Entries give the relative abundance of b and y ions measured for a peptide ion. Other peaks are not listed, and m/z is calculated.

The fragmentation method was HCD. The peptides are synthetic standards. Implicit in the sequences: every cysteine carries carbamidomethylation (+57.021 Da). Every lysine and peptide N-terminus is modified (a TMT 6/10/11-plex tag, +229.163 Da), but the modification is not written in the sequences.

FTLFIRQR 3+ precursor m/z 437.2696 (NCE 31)
{"mz": 591.3704, "int": 100} (b3)
{"mz": 478.2863, "int": 97} (b2)
{"mz": 175.1190, "int": 58} (y1)
{"mz": 738.4388, "int": 45} (b4)
{"mz": 504.3156, "int": 38} (b6^2)
{"mz": 303.1775, "int": 28} (y2)
{"mz": 467.2851, "int": 25} (y7^2)
{"mz": 377.2386, "int": 22} (b1)
{"mz": 568.3449, "int": 22} (b7^2)
{"mz": 286.6850, "int": 11} (y4^2)
{"mz": 360.2192, "int": 8} (y5^2)
{"mz": 416.7612, "int": 8} (y6^2)
{"mz": 459.2786, "int": 8} (y3)
{"mz": 572.3627, "int": 6} (y4)
{"mz": 719.4311, "int": 5} (y5)
{"mz": 851.5228, "int": 5} (b5)
{"mz": 230.1430, "int": 3} (y3^2)
{"mz": 933.5629, "int": 3} (y7)
{"mz": 832.5152, "int": 2} (y6)

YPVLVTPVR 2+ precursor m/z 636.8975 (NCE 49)
{"mz": 393.2336, "int": 100} (b1)
{"mz": 175.1190, "int": 87} (y1)
{"mz": 589.3547, "int": 70} (b3)
{"mz": 702.4388, "int": 51} (b4)
{"mz": 880.5615, "int": 38} (y8)
{"mz": 371.2401, "int": 35} (y3)
{"mz": 490.2863, "int": 19} (b2)
{"mz": 472.2878, "int": 12} (y4)
{"mz": 684.4403, "int": 12} (y6)
{"mz": 801.5072, "int": 12} (b5)
{"mz": 571.3562, "int": 10} (y5)
{"mz": 783.5087, "int": 6} (y7)
{"mz": 274.1874, "int": 3} (y2)
{"mz": 902.5549, "int": 2} (b6)
{"mz": 999.6076, "int": 2} (b7)

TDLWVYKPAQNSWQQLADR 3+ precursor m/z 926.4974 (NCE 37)
{"mz": 682.9026, "int": 100} (b7^2)
{"mz": 1413.6870, "int": 94} (y12)
{"mz": 446.2448, "int": 84} (b2)
{"mz": 175.1190, "int": 62} (y1)
{"mz": 745.4082, "int": 52} (b4)
{"mz": 844.4766, "int": 47} (b5)
{"mz": 559.3289, "int": 40} (b3)
{"mz": 967.5078, "int": 24} (y14^2)
{"mz": 1007.5400, "int": 21} (b6)
{"mz": 1024.5540, "int": 20} (b13^2)
{"mz": 1117.5385, "int": 16} (y9)
{"mz": 885.9761, "int": 15} (y13^2)
{"mz": 1017.0419, "int": 15} (y15^2)
{"mz": 1166.6237, "int": 14} (y17^2)
{"mz": 766.9475, "int": 13} (b9^2)
{"mz": 931.5143, "int": 13} (b12^2)
{"mz": 1088.5833, "int": 13} (b14^2)
{"mz": 830.9768, "int": 12} (b10^2)
{"mz": 1245.5970, "int": 12} (y10)
{"mz": 331.2179, "int": 11} (b1)
{"mz": 1003.4955, "int": 11} (y8)
{"mz": 1302.1865, "int": 11} (b18^2)
{"mz": 730.3842, "int": 10} (y6)
{"mz": 916.4636, "int": 10} (y7)
{"mz": 1110.0815, "int": 10} (y16^2)
{"mz": 887.9982, "int": 9} (b11^2)
{"mz": 1152.6125, "int": 9} (b15^2)
{"mz": 1316.6342, "int": 9} (y11)
{"mz": 361.1830, "int": 8} (y3)
{"mz": 602.3256, "int": 8} (y5)
{"mz": 290.1459, "int": 6} (y2)
{"mz": 474.2671, "int": 6} (y4)
{"mz": 1364.7979, "int": 6} (b7)
{"mz": 1224.1371, "int": 5} (y18^2)
{"mz": 1209.1545, "int": 4} (b16^2)
{"mz": 1770.9448, "int": 3} (y13)

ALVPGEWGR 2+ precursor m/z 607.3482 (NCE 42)
{"mz": 414.2914, "int": 100} (b2)
{"mz": 513.3598, "int": 81} (b3)
{"mz": 301.2073, "int": 67} (b1)
{"mz": 418.2197, "int": 46} (y3)
{"mz": 701.3365, "int": 44} (y6)
{"mz": 175.1190, "int": 38} (y1)
{"mz": 796.4766, "int": 15} (b6)
{"mz": 913.4890, "int": 11} (y8)
{"mz": 800.4050, "int": 10} (y7)
{"mz": 232.1404, "int": 9} (y2)
{"mz": 667.4340, "int": 9} (b5)
{"mz": 604.2838, "int": 4} (y5)
{"mz": 547.2623, "int": 2} (y4)
{"mz": 351.1719, "int": 1} (y6^2)

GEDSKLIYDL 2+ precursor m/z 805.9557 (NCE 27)
{"mz": 740.4084, "int": 100} (b9^2)
{"mz": 601.3633, "int": 42} (b7^2)
{"mz": 682.8950, "int": 27} (b8^2)
{"mz": 531.2612, "int": 26} (b3)
{"mz": 544.8212, "int": 13} (b6^2)
{"mz": 1080.6503, "int": 9} (y7)
{"mz": 488.2792, "int": 6} (b5^2)
{"mz": 416.2343, "int": 4} (b2)
{"mz": 287.1917, "int": 1} (b1)
{"mz": 410.1922, "int": 1} (y3)
{"mz": 618.2932, "int": 1} (b4)

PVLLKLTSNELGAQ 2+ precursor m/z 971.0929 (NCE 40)
{"mz": 426.2914, "int": 100} (b2)
{"mz": 539.3754, "int": 96} (b3)
{"mz": 777.4870, "int": 75} (b10^2)
{"mz": 712.9657, "int": 60} (b9^2)
{"mz": 652.4595, "int": 56} (b4)
{"mz": 147.0764, "int": 49} (y1)
{"mz": 612.4282, "int": 29} (b7^2)
{"mz": 862.5397, "int": 23} (b12^2)
{"mz": 655.9442, "int": 19} (b8^2)
{"mz": 218.1135, "int": 15} (y2)
{"mz": 1009.7174, "int": 15} (b5)
{"mz": 834.0290, "int": 14} (b11^2)
{"mz": 275.1350, "int": 6} (y3)
{"mz": 327.2230, "int": 6} (b1)
{"mz": 1122.8015, "int": 5} (b6)
{"mz": 388.2191, "int": 4} (y4)
{"mz": 1424.9241, "int": 4} (b9)
{"mz": 898.0583, "int": 3} (b13^2)
{"mz": 1289.7262, "int": 3} (y10)

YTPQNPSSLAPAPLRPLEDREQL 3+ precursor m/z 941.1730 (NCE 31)
{"mz": 494.2812, "int": 100} (b2)
{"mz": 1164.6189, "int": 89} (y21^2)
{"mz": 545.3042, "int": 64} (y4)
{"mz": 393.2336, "int": 59} (b1)
{"mz": 833.4355, "int": 47} (b5)
{"mz": 995.0418, "int": 41} (y18^2)
{"mz": 1215.1428, "int": 38} (y22^2)
{"mz": 660.3311, "int": 36} (y5)
{"mz": 1139.1074, "int": 34} (b19^2)
{"mz": 1081.5940, "int": 25} (b18^2)
{"mz": 719.3926, "int": 22} (b4)
{"mz": 767.4229, "int": 22} (y13^2)
{"mz": 999.5106, "int": 22} (y8)
{"mz": 912.0043, "int": 16} (b15^2)
{"mz": 1052.0632, "int": 14} (y19^2)
{"mz": 1288.6735, "int": 12} (b10)
{"mz": 683.3779, "int": 9} (y11^2)
{"mz": 500.2589, "int": 8} (y8^2)
{"mz": 1104.5522, "int": 8} (b8)
{"mz": 802.9414, "int": 6} (y14^2)
{"mz": 1217.6364, "int": 6} (b9)
{"mz": 578.3094, "int": 5} (y9^2)
{"mz": 859.4834, "int": 5} (y15^2)
{"mz": 1017.5203, "int": 5} (b7)
{"mz": 1116.0925, "int": 5} (y20^2)
{"mz": 1456.7633, "int": 5} (b12)
{"mz": 902.9995, "int": 3} (y16^2)

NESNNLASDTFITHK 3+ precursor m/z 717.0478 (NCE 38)
{"mz": 788.3736, "int": 100} (b5)
{"mz": 376.2757, "int": 91} (y1)
{"mz": 614.3823, "int": 83} (y3)
{"mz": 513.3347, "int": 69} (y2)
{"mz": 674.3307, "int": 39} (b4)
{"mz": 257.1710, "int": 38} (y2^2)
{"mz": 901.4577, "int": 29} (b6)
{"mz": 727.4664, "int": 28} (y4)
{"mz": 307.6948, "int": 26} (y3^2)
{"mz": 473.2557, "int": 23} (b2)
{"mz": 972.4948, "int": 20} (b7)
{"mz": 560.2878, "int": 13} (b3)
{"mz": 1174.5537, "int": 13} (b9)
{"mz": 344.2131, "int": 11} (b1)
{"mz": 874.5348, "int": 10} (y5)
{"mz": 364.2368, "int": 6} (y4^2)
{"mz": 1177.6415, "int": 6} (y8)
{"mz": 1275.6014, "int": 6} (b10)
{"mz": 975.5825, "int": 5} (y6)
{"mz": 488.2949, "int": 4} (y6^2)
{"mz": 1059.5269, "int": 4} (b8)
{"mz": 1248.6786, "int": 4} (y9)
{"mz": 437.7710, "int": 3} (y5^2)
{"mz": 1090.6094, "int": 3} (y7)
{"mz": 1422.6698, "int": 3} (b11)
{"mz": 589.3243, "int": 2} (y8^2)
{"mz": 903.4652, "int": 2} (y14^2)
{"mz": 545.8083, "int": 1} (y7^2)
{"mz": 624.8429, "int": 1} (y9^2)

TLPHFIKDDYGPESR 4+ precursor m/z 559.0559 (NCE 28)
{"mz": 339.7104, "int": 100} (b4^2)
{"mz": 509.2975, "int": 56} (b9^3)
{"mz": 778.4013, "int": 56} (y11^2)
{"mz": 444.3019, "int": 44} (b2)
{"mz": 704.8671, "int": 44} (y10^2)
{"mz": 262.1510, "int": 33} (y2)
{"mz": 413.2447, "int": 33} (b5^2)
{"mz": 470.9552, "int": 33} (b8^3)
{"mz": 648.3251, "int": 33} (y9^2)
{"mz": 432.6129, "int": 22} (b7^3)
{"mz": 658.0242, "int": 22} (b13^3)
{"mz": 708.3311, "int": 22} (y6)
{"mz": 545.2678, "int": 11} (y5)
{"mz": 563.6519, "int": 11} (b10^3)
{"mz": 582.6591, "int": 11} (b11^3)

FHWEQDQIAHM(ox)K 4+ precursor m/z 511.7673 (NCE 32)
{"mz": 514.2975, "int": 100} (b2)
{"mz": 600.7854, "int": 62} (b7^2)
{"mz": 415.2133, "int": 30} (b4^2)
{"mz": 536.7561, "int": 28} (b6^2)
{"mz": 350.6920, "int": 24} (b3^2)
{"mz": 523.3112, "int": 23} (y2)
{"mz": 376.2757, "int": 22} (y1)
{"mz": 377.2386, "int": 21} (b1)
{"mz": 608.3213, "int": 21} (y8^2)
{"mz": 672.8426, "int": 21} (y9^2)
{"mz": 330.6887, "int": 19} (y3^2)
{"mz": 657.3275, "int": 16} (b8^2)
{"mz": 479.2426, "int": 13} (b5^2)
{"mz": 544.2920, "int": 13} (y7^2)
{"mz": 660.3701, "int": 13} (y3)
{"mz": 257.6524, "int": 12} (b2^2)
{"mz": 692.8460, "int": 11} (b9^2)
{"mz": 700.3768, "int": 10} (b3)
{"mz": 366.2072, "int": 9} (y4^2)
{"mz": 507.9194, "int": 9} (b10^3)
{"mz": 731.4072, "int": 8} (y4)
{"mz": 829.4194, "int": 7} (b4)
{"mz": 422.7492, "int": 4} (y5^2)
{"mz": 486.7785, "int": 4} (y6^2)
{"mz": 765.8823, "int": 4} (y10^2)
{"mz": 510.9239, "int": 3} (y10^3)
{"mz": 556.9312, "int": 3} (b11^3)
{"mz": 556.6102, "int": 2} (y11^3)
{"mz": 1072.5050, "int": 2} (b6)
{"mz": 844.4912, "int": 1} (y5)
{"mz": 957.4780, "int": 1} (b5)
{"mz": 1200.5636, "int": 1} (b7)

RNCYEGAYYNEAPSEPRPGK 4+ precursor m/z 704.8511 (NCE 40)
{"mz": 392.2556, "int": 100} (y5^2)
{"mz": 530.3500, "int": 57} (y3)
{"mz": 548.8193, "int": 50} (y8^2)
{"mz": 584.3378, "int": 40} (y9^2)
{"mz": 540.7584, "int": 39} (b7^2)
{"mz": 622.2900, "int": 38} (b8^2)
{"mz": 505.2398, "int": 31} (b6^2)
{"mz": 760.8431, "int": 29} (b10^2)
{"mz": 705.8806, "int": 28} (y11^2)
{"mz": 825.3644, "int": 21} (b11^2)
{"mz": 1080.5094, "int": 21} (b7)
{"mz": 787.4122, "int": 19} (y12^2)
{"mz": 1096.6312, "int": 18} (y8)
{"mz": 476.7290, "int": 17} (b5^2)
{"mz": 648.8591, "int": 17} (y10^2)
{"mz": 703.8217, "int": 15} (b9^2)
{"mz": 1243.5728, "int": 14} (b8)
{"mz": 783.5038, "int": 12} (y5)
{"mz": 1009.4723, "int": 11} (b6)
{"mz": 860.8830, "int": 9} (b12^2)
{"mz": 376.2757, "int": 8} (y1)
{"mz": 500.2929, "int": 7} (y7^2)
{"mz": 952.4508, "int": 7} (b5)
{"mz": 433.2972, "int": 6} (y2)
{"mz": 265.6786, "int": 5} (y3^2)
{"mz": 868.9439, "int": 5} (y13^2)
{"mz": 330.6761, "int": 4} (b3^2)
{"mz": 932.9732, "int": 4} (y15^2)
{"mz": 1167.6683, "int": 4} (y9)
{"mz": 250.6608, "int": 3} (b2^2)
{"mz": 386.2713, "int": 3} (b1)
{"mz": 412.2078, "int": 3} (b4^2)
{"mz": 999.5784, "int": 3} (y7)
{"mz": 193.6393, "int": 2} (b1^2)
{"mz": 366.2153, "int": 2} (y8^3)
{"mz": 456.7769, "int": 2} (y6^2)
{"mz": 823.4082, "int": 2} (b4)
{"mz": 904.4625, "int": 2} (y14^2)
{"mz": 1017.4467, "int": 2} (b15^2)
{"mz": 1296.7109, "int": 2} (y10)
{"mz": 1406.6361, "int": 2} (b9)
{"mz": 1410.7539, "int": 2} (y11)
{"mz": 1520.6790, "int": 2} (b10)
{"mz": 1649.7216, "int": 2} (b11)
{"mz": 343.7292, "int": 1} (y4^2)
{"mz": 660.3449, "int": 1} (b3)